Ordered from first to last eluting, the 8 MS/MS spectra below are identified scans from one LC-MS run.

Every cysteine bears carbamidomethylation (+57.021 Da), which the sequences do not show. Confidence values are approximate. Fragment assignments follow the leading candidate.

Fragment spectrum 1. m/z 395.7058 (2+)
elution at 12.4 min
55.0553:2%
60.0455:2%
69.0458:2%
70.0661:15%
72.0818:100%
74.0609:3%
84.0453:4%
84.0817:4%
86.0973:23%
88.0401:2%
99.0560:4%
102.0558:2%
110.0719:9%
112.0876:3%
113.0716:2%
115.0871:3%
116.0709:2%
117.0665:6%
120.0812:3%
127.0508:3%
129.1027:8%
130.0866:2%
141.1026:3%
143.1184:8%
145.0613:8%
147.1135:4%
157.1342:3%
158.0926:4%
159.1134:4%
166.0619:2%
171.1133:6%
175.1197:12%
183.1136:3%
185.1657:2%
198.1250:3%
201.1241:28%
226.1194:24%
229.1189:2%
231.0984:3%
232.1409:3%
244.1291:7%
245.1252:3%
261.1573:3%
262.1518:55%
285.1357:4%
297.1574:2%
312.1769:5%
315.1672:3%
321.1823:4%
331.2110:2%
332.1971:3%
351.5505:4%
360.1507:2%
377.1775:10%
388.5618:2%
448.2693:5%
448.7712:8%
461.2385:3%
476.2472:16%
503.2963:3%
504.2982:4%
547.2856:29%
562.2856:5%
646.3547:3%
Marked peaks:
y1+: 175.1197
y2+: 262.1518
y3+: 377.1775
y4+: 476.2472
y5+: 547.2856
y6+: 646.3547
b2+: 145.0613
b3+: 244.1291
b4+: 315.1672
y1-NH3+: 158.0926
y2-NH3+: 245.1252
y3-NH3+: 360.1507
b2-H2O+: 127.0508
b3-H2O+: 226.1194
b4-H2O+: 297.1574
a2+: 117.0665
internal-VA-CO: 143.1184
internal-VA: 171.1133
immonium S: 60.0455
immonium V: 72.0818
immonium D: 88.0401
immonium R-NH3: 112.0876
Peptide candidates:
- GSVAVDSR (prob. 0.99)

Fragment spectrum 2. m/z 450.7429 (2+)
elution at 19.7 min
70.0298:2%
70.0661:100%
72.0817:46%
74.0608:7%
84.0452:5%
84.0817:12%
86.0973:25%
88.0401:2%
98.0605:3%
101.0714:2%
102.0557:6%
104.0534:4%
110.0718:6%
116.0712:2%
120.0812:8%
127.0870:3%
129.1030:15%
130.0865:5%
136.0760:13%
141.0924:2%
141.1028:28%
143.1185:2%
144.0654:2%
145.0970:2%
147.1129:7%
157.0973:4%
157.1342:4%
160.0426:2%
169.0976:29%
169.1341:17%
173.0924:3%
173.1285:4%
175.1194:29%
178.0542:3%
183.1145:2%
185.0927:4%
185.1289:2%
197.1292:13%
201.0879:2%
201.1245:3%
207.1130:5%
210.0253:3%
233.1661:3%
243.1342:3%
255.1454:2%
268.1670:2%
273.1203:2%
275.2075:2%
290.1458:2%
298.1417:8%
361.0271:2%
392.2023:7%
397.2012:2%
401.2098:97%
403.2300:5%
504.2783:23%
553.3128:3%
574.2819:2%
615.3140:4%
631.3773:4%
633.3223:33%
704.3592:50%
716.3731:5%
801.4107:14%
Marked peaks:
y1+: 175.1194
y2+: 290.1458
y3+: 403.2300
y4+: 504.2783
y5+: 633.3223
y6+: 704.3592
y7+: 801.4107
y7++: 401.2098
b2+: 197.1292
b3+: 268.1670
y2-NH3+: 273.1203
y5-H2O+: 615.3140
y7-H2O++: 392.2023
a2+: 169.1341
internal-PA-CO: 141.1028
internal-PA: 169.0976
internal-AE-CO: 173.0924
internal-AE: 201.0879
internal-PAE: 298.1417
immonium P: 70.0661
immonium V: 72.0817
immonium T: 74.0608
immonium E-H2O: 84.0452
immonium L/I: 86.0973
immonium D: 88.0401
immonium E: 102.0557
Peptide candidates:
- VPAETLDR (prob. 0.99)

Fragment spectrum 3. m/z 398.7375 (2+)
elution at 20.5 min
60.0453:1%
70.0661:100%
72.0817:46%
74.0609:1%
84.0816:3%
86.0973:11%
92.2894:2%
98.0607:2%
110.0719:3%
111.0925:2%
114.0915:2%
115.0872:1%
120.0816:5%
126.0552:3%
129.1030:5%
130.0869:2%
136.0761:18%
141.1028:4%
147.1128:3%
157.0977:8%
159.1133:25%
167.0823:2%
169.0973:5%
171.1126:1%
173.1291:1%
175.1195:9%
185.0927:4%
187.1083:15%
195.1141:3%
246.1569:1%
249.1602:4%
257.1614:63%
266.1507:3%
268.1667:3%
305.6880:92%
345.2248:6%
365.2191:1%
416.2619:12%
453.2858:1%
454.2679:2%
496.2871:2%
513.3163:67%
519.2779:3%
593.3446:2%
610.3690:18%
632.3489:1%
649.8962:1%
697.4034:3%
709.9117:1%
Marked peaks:
y1+: 175.1195
y2+: 246.1569
y3+: 345.2248
y4+: 416.2619
y5+: 513.3163
y5++: 257.1614
y6+: 610.3690
y6++: 305.6880
y7+: 697.4034
b2+: 187.1083
y5-NH3+: 496.2871
y6-NH3+: 593.3446
b2-H2O+: 169.0973
b3-H2O+: 266.1507
a2+: 159.1133
internal-SP-CO: 157.0977
internal-SP-H2O: 167.0823
internal-AV: 171.1126
internal-SP: 185.0927
internal-PP: 195.1141
internal-PAV: 268.1667
internal-PPAV: 365.2191
immonium S: 60.0453
immonium P: 70.0661
immonium V: 72.0817
Peptide candidates:
- VSPPAVAR (prob. 0.99)

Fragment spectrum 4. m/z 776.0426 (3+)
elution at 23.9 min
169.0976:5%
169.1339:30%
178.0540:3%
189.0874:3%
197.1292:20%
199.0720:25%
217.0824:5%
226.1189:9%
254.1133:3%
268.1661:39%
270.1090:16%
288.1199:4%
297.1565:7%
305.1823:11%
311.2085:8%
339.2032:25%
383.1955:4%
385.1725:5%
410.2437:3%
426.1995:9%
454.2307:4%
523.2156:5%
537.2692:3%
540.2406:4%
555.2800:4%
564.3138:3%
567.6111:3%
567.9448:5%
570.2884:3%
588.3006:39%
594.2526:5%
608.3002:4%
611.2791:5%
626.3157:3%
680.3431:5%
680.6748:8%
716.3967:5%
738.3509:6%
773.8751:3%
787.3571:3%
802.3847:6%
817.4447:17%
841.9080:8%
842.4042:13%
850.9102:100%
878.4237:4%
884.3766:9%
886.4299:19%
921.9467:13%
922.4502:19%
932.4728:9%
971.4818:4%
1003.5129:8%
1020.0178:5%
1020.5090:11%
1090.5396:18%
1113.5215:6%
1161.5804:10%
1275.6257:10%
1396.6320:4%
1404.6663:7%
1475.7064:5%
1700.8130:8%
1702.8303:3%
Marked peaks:
y3+: 305.1823
y6+: 588.3006
y7+: 716.3967
y8+: 817.4447
y9+: 932.4728
y10+: 1003.5129
y11+: 1090.5396
y12+: 1161.5804
y13+: 1275.6257
y14+: 1404.6663
y15+: 1475.7064
y15++: 738.3509
y16++: 773.8751
y17++: 802.3847
y18+: 1700.8130
y18++: 850.9102
y19++: 886.4299
y20++: 921.9467
y21++: 971.4818
y22++: 1020.0178
y22+++: 680.3431
b2+: 217.0824
b3+: 288.1199
b4+: 385.1725
b6+: 555.2800
b7+: 626.3157
y6-H2O+: 570.2884
y18-H2O++: 841.9080
y18-NH3++: 842.4042
b2-H2O+: 199.0720
b3-H2O+: 270.1090
b6-H2O+: 537.2692
b7-H2O+: 608.3002
a2+: 189.0874
internal-AP: 169.0976
internal-PV-CO: 169.1339
internal-PV: 197.1292
internal-APG: 226.1189
internal-APV: 268.1661
internal-AAPG: 297.1565
internal-APVA: 339.2032
internal-PGAAE: 426.1995
internal-PGAAEN: 540.2406
y22+++ 13C: 680.6748
y20++ 13C: 922.4502
Peptide candidates:
- DTAPVAAPGAAENASADTKPADSAK (prob. 0.99)

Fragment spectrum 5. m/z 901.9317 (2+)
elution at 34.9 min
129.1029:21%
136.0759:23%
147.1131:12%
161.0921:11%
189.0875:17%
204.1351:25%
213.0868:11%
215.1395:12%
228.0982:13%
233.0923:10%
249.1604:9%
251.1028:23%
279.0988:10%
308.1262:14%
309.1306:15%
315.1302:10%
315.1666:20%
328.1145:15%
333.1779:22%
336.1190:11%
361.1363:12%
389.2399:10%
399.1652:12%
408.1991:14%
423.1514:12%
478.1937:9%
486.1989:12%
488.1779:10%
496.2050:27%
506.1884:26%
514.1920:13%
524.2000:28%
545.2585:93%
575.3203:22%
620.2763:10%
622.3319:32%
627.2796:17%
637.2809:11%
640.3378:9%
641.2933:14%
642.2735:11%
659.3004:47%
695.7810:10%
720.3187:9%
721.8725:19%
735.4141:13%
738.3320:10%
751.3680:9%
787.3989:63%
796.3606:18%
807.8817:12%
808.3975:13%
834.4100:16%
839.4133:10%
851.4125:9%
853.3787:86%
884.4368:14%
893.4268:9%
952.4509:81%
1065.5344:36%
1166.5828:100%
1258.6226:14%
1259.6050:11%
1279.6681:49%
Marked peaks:
y1+: 147.1131
y6+: 738.3320
b7+: 851.4125
b8+: 952.4509
b9+: 1065.5344
y1-H2O+: 129.1029
y6-H2O+: 720.3187
a2+: 215.1395
prec-NH3++: 893.4268
immonium Y: 136.0759
Peptide candidates:
- EIYKGMETLEDAFEK (prob. 0.90)

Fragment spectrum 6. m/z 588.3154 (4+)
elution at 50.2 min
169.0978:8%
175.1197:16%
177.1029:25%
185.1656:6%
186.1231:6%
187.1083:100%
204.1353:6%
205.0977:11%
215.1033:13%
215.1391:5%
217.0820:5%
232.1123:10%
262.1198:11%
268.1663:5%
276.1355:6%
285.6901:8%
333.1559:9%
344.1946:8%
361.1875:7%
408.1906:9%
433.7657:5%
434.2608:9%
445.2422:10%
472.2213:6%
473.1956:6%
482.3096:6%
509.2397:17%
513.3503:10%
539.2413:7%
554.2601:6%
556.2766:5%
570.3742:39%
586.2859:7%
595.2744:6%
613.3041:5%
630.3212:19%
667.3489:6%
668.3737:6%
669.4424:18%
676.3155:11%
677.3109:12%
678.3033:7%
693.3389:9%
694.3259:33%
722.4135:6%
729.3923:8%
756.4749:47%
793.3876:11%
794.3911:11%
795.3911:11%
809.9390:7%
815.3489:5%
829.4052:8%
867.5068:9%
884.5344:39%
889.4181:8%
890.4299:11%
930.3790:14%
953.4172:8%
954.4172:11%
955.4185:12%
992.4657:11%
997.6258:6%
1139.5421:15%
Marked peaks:
y1+: 175.1197
y4+: 513.3503
y5+: 570.3742
y5++: 285.6901
y6+: 669.4424
y7+: 756.4749
y8+: 884.5344
y9+: 997.6258
b2+: 215.1033
y8-NH3+: 867.5068
y8-H2O++: 433.7657
y8-NH3++: 434.2608
b10-NH3++: 595.2744
a2+: 187.1083
internal-SE: 217.0820
internal-GPI: 268.1663
internal-KDYF: 554.2601
Peptide candidates:
- DVSEQQIKDYFIQSVGPIKR (prob. 0.90)
Apparently also in the isolation window: GFQFNVICVGQTGM(ox)GK, charge 3, m/z 586.95; its peaks: y2+ 204.1353, b2+ 205.0977, b3+ 333.1559, y4+ 408.1906, y5+ 509.2397, b6+ 693.3389, y7+ 694.3259, y8+ 793.3876, y9+ 953.4172

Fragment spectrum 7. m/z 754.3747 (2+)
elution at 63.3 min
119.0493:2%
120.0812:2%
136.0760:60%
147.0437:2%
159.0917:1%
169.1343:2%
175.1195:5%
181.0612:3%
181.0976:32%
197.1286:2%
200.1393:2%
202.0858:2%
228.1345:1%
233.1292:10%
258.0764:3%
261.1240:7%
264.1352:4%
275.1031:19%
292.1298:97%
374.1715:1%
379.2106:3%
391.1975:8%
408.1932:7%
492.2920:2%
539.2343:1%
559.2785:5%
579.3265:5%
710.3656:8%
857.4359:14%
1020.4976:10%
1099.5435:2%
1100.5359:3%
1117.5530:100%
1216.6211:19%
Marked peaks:
y1+: 175.1195
y3+: 379.2106
y4+: 492.2920
y5+: 579.3265
y6+: 710.3656
y7+: 857.4359
y8+: 1020.4976
y9+: 1117.5530
y9++: 559.2785
y10+: 1216.6211
b2+: 292.1298
b3+: 391.1975
y9-H2O+: 1099.5435
y9-NH3+: 1100.5359
b2-NH3+: 275.1031
b3-NH3+: 374.1715
a2+: 264.1352
internal-VP-CO: 169.1343
internal-VP: 197.1286
internal-QV-CO: 200.1393
internal-QV: 228.1345
internal-PY-CO: 233.1292
internal-PY: 261.1240
internal-PYF: 408.1932
internal-PYFM: 539.2343
immonium F: 120.0812
immonium Y: 136.0760
Peptide candidates:
- YQVPYFMSLGFR (prob. 0.99)

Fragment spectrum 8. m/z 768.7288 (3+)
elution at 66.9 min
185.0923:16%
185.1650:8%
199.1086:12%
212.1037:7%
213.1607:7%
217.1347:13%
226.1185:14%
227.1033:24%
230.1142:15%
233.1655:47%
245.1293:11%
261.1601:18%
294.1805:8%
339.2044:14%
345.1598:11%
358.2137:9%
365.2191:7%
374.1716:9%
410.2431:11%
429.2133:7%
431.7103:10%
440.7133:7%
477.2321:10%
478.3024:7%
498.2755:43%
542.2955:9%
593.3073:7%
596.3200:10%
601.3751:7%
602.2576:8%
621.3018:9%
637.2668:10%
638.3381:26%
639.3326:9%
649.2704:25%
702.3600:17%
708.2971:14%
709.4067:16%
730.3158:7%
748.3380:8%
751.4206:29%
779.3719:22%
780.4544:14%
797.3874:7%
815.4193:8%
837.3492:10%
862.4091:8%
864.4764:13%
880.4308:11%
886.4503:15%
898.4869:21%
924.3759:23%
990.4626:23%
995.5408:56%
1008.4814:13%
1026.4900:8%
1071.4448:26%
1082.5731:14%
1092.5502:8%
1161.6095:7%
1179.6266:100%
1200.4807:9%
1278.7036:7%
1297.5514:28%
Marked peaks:
y2+: 294.1805
y3+: 365.2191
y4+: 478.3024
y5+: 638.3381
y6+: 751.4206
y7+: 898.4869
y8+: 995.5408
y8++: 498.2755
y9+: 1082.5731
y10+: 1179.6266
y11+: 1278.7036
b2+: 261.1601
b8+: 797.3874
b10+: 1026.4900
y10-H2O+: 1161.6095
b6-H2O+: 621.3018
b8-H2O+: 779.3719
b9-H2O+: 880.4308
b10-H2O+: 1008.4814
a2+: 233.1655
internal-PS: 185.0923
internal-TQ-H2O: 212.1037
internal-PF-CO: 217.1347
internal-TQ: 230.1142
internal-PF: 245.1293
internal-CLA: 345.1598
internal-PFL: 358.2137
internal-PSPF: 429.2133
internal-PSPFL: 542.2955
Peptide candidates:
- FIGGTYGTTQVPSPFLCLAFK (prob. 0.99)

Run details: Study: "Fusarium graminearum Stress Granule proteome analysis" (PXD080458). Source species: Fusarium graminearum. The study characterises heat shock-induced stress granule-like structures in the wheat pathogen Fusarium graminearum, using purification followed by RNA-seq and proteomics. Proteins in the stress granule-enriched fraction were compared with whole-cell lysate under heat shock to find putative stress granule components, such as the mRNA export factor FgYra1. Peptides were generated by digestion with trypsin. The measurements were made on Q Exactive.